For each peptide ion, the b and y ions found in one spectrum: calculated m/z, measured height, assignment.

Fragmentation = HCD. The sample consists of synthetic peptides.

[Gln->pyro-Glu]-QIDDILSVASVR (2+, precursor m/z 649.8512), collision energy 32
175.119	9	y1
225.123	9	b2
274.187	4	y2
340.150	14	b3
361.219	16	y3
432.257	36	y4
455.177	78	b4
531.325	21	y5
568.261	28	b5
618.357	89	y6
681.345	5	b6
731.441	100	y7
768.377	1	b7
844.525	8	y8
959.552	4	y9

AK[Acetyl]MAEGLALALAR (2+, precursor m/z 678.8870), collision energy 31
175.119	4	y1
242.150	78	b2
246.156	5	y2
359.240	5	y3
373.190	24	b3
430.277	9	y4
444.228	6	b4
543.361	9	y5
573.270	3	b5
614.398	20	y6
630.292	1	b6
643.368	2	y12 2+
727.482	8	y7
743.376	2	b7
784.504	48	y8
913.547	40	y9
984.584	68	y10
1115.624	100	y11

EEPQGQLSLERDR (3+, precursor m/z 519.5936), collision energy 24
259.092	8	b2
388.206	2	y6 2+
444.749	6	y7 2+
508.778	2	y8 2+
537.289	35	y9 2+
601.318	10	y10 2+
649.844	100	y11 2+

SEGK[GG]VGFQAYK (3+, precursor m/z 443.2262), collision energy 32
147.113	28	y1
217.082	47	b2
255.140	4	y4 2+
258.624	4	b4 2+
274.103	4	b3
310.176	37	y2
328.674	3	y5 2+
357.184	2	y6 2+
381.213	43	y3
509.272	25	y4
516.241	8	b4
527.788	6	y8 2+
556.298	3	y9 2+
615.310	3	b5
656.340	20	y5
672.331	3	b6
713.362	100	y6
812.430	65	y7
819.400	2	b7

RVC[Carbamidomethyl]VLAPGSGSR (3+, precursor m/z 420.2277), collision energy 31
175.119	6	y1
208.607	6	b3 2+
256.177	2	b2
258.142	3	b4 2+
280.643	71	y6 2+
314.684	2	b5 2+
316.162	2	y7 2+
319.172	4	y3
406.204	17	y4
416.207	22	b3
463.226	66	y5
515.276	70	b4
560.279	100	y6
628.360	48	b5
631.316	16	y7
699.397	35	b6
744.400	2	y8

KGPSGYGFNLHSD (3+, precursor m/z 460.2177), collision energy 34
134.045	35	y1
186.124	6	b2
221.077	11	y2
236.114	1	y4 2+
283.176	2	b3
324.161	2	b7 2+
358.136	100	y3
366.669	9	y6 2+
370.208	5	b4
395.180	1	y7 2+
427.230	92	b5
471.220	30	y4
585.263	67	y5
590.293	33	b6
647.315	98	b7
732.331	12	y6
789.353	18	y7
794.383	9	b8
908.426	1	b9

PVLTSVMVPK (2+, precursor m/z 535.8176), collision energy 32
147.113	17	y1
197.128	90	b2
244.166	100	y2
310.213	20	b3
343.234	12	y3
381.215	1	y7 2+
411.260	8	b4
474.274	6	y4
498.292	4	b5
573.343	3	y5
597.361	7	b6
660.375	14	y6
728.401	8	b7
761.423	32	y7
827.470	2	b8
874.507	60	y8
973.575	16	y9